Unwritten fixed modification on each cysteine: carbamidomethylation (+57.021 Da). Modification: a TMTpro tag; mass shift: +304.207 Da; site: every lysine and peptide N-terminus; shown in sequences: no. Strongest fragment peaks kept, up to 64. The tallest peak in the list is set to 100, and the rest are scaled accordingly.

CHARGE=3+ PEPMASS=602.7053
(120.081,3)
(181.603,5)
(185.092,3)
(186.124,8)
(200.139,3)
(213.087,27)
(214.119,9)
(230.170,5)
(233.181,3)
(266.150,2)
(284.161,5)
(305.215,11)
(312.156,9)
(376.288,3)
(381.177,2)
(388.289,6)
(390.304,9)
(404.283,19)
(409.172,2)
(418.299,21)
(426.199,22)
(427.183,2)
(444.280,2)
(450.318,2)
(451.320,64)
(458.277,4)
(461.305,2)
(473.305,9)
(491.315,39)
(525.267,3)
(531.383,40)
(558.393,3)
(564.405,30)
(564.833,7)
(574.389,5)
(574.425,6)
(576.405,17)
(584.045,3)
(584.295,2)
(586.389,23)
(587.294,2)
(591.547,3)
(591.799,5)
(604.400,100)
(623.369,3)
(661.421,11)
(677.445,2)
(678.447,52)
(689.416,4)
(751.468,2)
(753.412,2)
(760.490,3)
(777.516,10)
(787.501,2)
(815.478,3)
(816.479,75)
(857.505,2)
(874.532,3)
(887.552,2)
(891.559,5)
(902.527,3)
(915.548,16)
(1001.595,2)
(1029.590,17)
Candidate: VSIPDVNVNLK
Chance of being right: 99%
Precursor mass error: +1.8 ppm | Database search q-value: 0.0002 | From protein: AHNAK nucleoprotein (Ahnak, E9Q616) | Residues: 4974-4984 | Species: Mus musculus | Observed mass: 1805.094 Da
Interpreted peaks:
y1	451.32
y2	564.41
y3	678.45
y4	777.52
y5	891.56
b1	404.28
b2	491.32
b3	604.40
b5	816.48
b6	915.55
b7	1029.59
y3-NH3	661.42
y4-NH3	760.49
y5-NH3	874.53
b2-H2O	473.31
b3-H2O	586.39
a1	376.29
a3	576.41
a6	887.55
a7	1001.60
int PD-CO	185.09
int VN-CO	186.12
int PD	213.09
int VN	214.12
int PDV	312.16
int PDVN	426.20
int PDVNV	525.27
tag ion	305.22

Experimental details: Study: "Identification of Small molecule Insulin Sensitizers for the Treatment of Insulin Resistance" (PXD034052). The sample derives from Mus musculus. Experimental condition: multiplex: pooled TMTpro-16plex channels of mixed experimental conditions. Digestion enzyme: trypsin. The peptide ions were fragmented by HCD; the mass spectrometer was Orbitrap Eclipse.